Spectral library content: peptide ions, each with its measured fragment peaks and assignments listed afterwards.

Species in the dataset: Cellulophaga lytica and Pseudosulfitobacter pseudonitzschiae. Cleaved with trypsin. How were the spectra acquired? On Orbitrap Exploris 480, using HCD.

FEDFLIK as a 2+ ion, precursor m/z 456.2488
102.055[3] [Imm-E]  103.055[1]  120.081[100] [Imm-F]  129.102[5] [y1-H2O]  130.086[5] [y1-NH3]  147.113[11] [y1]  186.091[3]  235.109[2] [DF-CO internal]  242.186[1] [y2-H2O]  245.078[2] [ED internal]
249.124[28] [a2]  260.197[12] [y2]  261.160[2] [FL internal]  263.103[9] [DF internal]  277.119[7] [b2]  326.207[1]  373.281[5] [y3]  374.135[2] [b3-H2O]  376.187[14] [DFL internal]  392.145[15] [b3]
459.225[2]  477.234[2]  487.219[3]  489.271[2] [DFLI internal]  505.229[8] [EDFL internal]  511.217[3] [a4]  520.349[8] [y4]  539.215[2] [b4]  618.315[2]  624.300[2] [a5]
635.377[34] [y5]  652.296[1] [b5]  746.410[7] [y6-H2O]  764.420[37] [y6]
Posterior probability: 0.99

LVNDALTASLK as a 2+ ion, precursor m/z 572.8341
103.606[1]  103.615[4]  104.053[4]  129.102[5] [y1-H2O]  130.086[2] [y1-NH3]  147.113[3] [y1]  149.074[1]  185.165[77] [a2]  199.180[1]  213.160[25] [b2]
214.119[2] [VN internal]  230.077[5] [ND internal]  260.104[2]  260.197[2] [y2]  301.114[6] [NDA internal]  327.202[3] [b3]  329.145[2] [VND internal]  347.228[7] [y3]  373.196[1]  397.171[1]
400.184[1] [VNDA internal]  414.196[5] [NDAL internal]  418.265[8] [y4]  442.228[2] [b4]  455.187[1]  497.238[2]  513.263[1] [b5]  515.244[2]  519.315[17] [y5]  521.286[1]
555.325[1]  568.273[3]  586.281[2]  632.398[18] [y6]  655.305[2]  656.301[1]  673.310[2]  703.435[21] [y7]  745.443[2]  750.375[2]
792.979[1]  818.463[19] [y8]  828.446[2]  914.500[3] [y9-H2O]  915.478[8] [y9-NH3]  932.254[1]  932.505[100] [y9]  935.511[1]  943.464[2]  1014.548[3] [y10-NH3]
1031.575[12] [y10]  1042.547[3]
Posterior probability: 0.99

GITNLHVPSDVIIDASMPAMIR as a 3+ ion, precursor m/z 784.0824
110.071[7] [Imm-H]  129.102[6]  143.118[6] [a2]  171.114[3] [b2]  175.119[8] [y1]  199.179[5] [II-CO internal]  213.088[4]  227.176[3] [II internal]  229.119[8] [ID internal]  244.166[9] [a3]
288.204[3] [y2]  294.171[3] [y5(2+)]  342.204[7] [IID internal]  369.176[4] [b4-NH3]  482.256[3] [b5-NH3]  490.282[3] [y4]  508.761[3] [b10-H2O(2+)]  517.766[15] [b10(2+)]  553.302[11]  558.791[3] [b11-NH3(2+)]
565.304[4]  567.301[23] [b11(2+)]  570.310[5] [y5-NH3]  587.334[100] [y5]  609.847[4]  623.843[11] [b12(2+)]  636.343[11] [b6]  650.659[3]  659.658[4]  659.990[6]
680.383[3] [b13(2+)]  707.420[5] [a7]  716.691[3]  717.381[3]  718.376[29] [y6]  726.881[5]  727.387[24]  735.416[48] [b7]  737.899[3] [b14(2+)]  740.379[3]
757.416[3]  799.474[4]  805.407[55] [y7]  864.417[6]  876.445[40] [y8]  878.432[4]  920.444[6]  920.953[10]  945.547[3]  946.547[4]
963.492[4]  973.463[4] [y9-H2O]  989.488[4]  991.471[76] [y9]  1020.512[5]  1034.528[27] [b10]  1093.615[4]  1094.612[5]  1104.555[34] [y10]  1133.595[63] [b11]
1217.644[5] [y11]  1246.683[31] [b12]  1248.669[4]  1356.709[5]
Posterior probability: 0.99

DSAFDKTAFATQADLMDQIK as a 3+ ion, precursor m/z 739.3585
101.071[23] [Imm-Q]  104.053[7] [Imm-M]  120.081[52] [Imm-F]  129.102[18] [y1-H2O]  130.086[8] [y1-NH3]  136.076[7]  147.113[17] [y1]  155.082[7]  175.071[14] [a2]  185.056[20] [b2-H2O]
203.066[15] [b2]  212.103[8] [TQ-H2O internal]  230.113[19] [TQ internal]  256.093[35] [b3-H2O]  260.198[11] [y2]  262.120[8]  274.103[16] [b3]  370.246[12] [y3-H2O]  371.230[7] [y3-NH3]  375.134[9] [MDQ internal]
388.255[12] [y3]  391.197[7] [FDK internal]  398.240[22]  421.172[8] [b4]  466.305[7]  483.325[9]  492.226[8] [b9(2+)]  494.298[17]  503.283[28] [y4]  511.325[42]
522.265[15] [y9-H2O(2+)]  553.319[7]  563.282[10]  564.277[7]  569.258[14]  577.774[12]  603.247[6]  607.381[21]  624.407[22]  634.322[60] [y5]
710.352[8]  717.368[10]  722.325[12]  727.676[10]  747.415[35]  748.405[7]  765.343[10] [b7]  781.385[14]  795.926[8]  818.366[13] [b8-H2O]
836.378[40] [b8]  837.398[9]  845.438[7]  862.434[80] [y7]  882.427[7]  933.472[100] [y8]  983.449[31] [b9]  1036.481[8] [b10-H2O]  1044.502[22] [y9-NH3]  1054.487[32] [b10]
1061.536[22] [y9]  1137.523[14] [b11-H2O]  1162.578[14] [y10]  1264.607[7]
Posterior probability: 0.99

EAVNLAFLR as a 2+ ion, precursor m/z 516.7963
102.055[2] [a1]  120.081[2] [Imm-F]  141.103[3]  143.118[2]  155.082[6]  156.102[4]  159.091[2]  171.114[2]  173.092[14] [a2]  173.112[2]
173.128[12]  175.119[12] [y1]  183.077[8] [b2-H2O]  183.113[4]  200.140[4]  201.088[21] [b2]  201.123[100]  214.119[9]  228.136[3]  229.118[21]
232.141[2]  254.152[5]  271.177[2] [y2-NH3]  282.147[7] [b3-H2O]  282.180[2]  288.166[2]  288.204[7] [y2]  298.140[12]  300.156[2] [b3]  316.151[10]
327.204[2] [VNL internal]  351.168[4]  353.216[2]  368.195[2]  387.194[2]  396.187[8] [b4-H2O]  397.181[2]  401.193[3]  411.226[2]  414.196[2] [b4]
418.219[37]  435.271[26] [y3]  464.246[2]  482.258[2]  506.309[48] [y4]  509.272[7] [b5-H2O]  510.266[2]  533.247[16]  576.801[2]  604.284[45]
619.394[25] [y5]  626.330[3]  629.371[2]  716.408[9] [y6-NH3]  717.370[20]  733.435[57] [y6]  733.602[2]  744.399[6]  786.384[3]  804.401[98]
832.504[23] [y7]  843.476[2]  903.543[3] [y8]  927.470[2]
Posterior probability: 0.99